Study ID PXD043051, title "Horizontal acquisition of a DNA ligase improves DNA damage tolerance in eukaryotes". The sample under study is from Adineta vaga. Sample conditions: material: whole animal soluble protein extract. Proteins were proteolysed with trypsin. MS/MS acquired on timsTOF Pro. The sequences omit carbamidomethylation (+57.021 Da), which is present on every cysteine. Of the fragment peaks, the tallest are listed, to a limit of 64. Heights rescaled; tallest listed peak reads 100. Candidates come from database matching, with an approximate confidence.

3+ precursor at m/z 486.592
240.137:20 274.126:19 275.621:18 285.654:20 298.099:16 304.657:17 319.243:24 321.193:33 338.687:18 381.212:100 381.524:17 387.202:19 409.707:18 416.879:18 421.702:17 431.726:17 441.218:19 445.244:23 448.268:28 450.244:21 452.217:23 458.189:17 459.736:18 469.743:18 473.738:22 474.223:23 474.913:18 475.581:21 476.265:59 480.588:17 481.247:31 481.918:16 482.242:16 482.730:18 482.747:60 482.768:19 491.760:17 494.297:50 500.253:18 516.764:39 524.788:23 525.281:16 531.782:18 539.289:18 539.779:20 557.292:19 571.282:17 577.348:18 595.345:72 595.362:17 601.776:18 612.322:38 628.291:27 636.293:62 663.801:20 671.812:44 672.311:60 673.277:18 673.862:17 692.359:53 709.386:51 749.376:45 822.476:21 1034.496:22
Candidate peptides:
* [-17.0265]-QKVHCLNTLFSK [0.99]
Molecular formula: C65H104N18O18S; Explained intensity: 46%; Backbone bonds with an ion: 8 of 11; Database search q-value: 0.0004; Neutral mass: 1456.754 Da; Residues whose order the peaks leave open: V3-H4, F10-K12
Ion assignments:
240.14,b2
298.10,int HC
321.19,b3-H2O
381.21,y3
448.27,a4
473.74,b8-H2O++
474.22,b8-NH3++
476.27,b4
480.59,p-H2O+++
482.73,b8++
482.75,y8-H2O++
491.76,y8++
494.30,y4
539.29,b9++
595.35,y5
636.29,b5
673.86,y11++
692.36,y6-NH3
709.39,y6
749.38,b6
822.48,y7